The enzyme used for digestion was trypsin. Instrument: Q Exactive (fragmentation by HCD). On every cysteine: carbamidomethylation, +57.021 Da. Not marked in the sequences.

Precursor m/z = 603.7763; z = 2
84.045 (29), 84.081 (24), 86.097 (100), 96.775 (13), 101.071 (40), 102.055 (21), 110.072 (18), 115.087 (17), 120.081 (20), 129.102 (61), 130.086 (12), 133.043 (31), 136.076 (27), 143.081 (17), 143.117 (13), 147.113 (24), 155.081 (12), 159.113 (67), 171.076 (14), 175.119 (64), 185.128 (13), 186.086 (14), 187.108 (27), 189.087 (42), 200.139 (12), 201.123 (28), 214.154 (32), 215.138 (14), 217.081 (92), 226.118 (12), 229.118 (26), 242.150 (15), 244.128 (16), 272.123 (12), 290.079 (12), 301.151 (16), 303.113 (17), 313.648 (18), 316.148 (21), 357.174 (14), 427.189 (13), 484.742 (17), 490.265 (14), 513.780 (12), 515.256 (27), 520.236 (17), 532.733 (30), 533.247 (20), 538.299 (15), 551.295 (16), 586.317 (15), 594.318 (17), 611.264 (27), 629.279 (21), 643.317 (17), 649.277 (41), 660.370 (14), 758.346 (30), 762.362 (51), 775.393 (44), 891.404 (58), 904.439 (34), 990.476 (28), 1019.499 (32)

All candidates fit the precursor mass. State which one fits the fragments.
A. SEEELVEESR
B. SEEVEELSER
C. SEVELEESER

Answer: C
Matching the b and y ions to the spectrum gives 4 for A, 4 for B and 8 for C.

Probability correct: 99%
Assigned peaks: 84.05 -> immonium E-18; 86.10 -> immonium L/I; 102.06 -> immonium E; 175.12 -> y1; 189.09 -> a2; 217.08 -> b2; 316.15 -> b3; 520.24 -> y4; 649.28 -> y5; 762.36 -> y6; 891.40 -> y7; 990.48 -> y8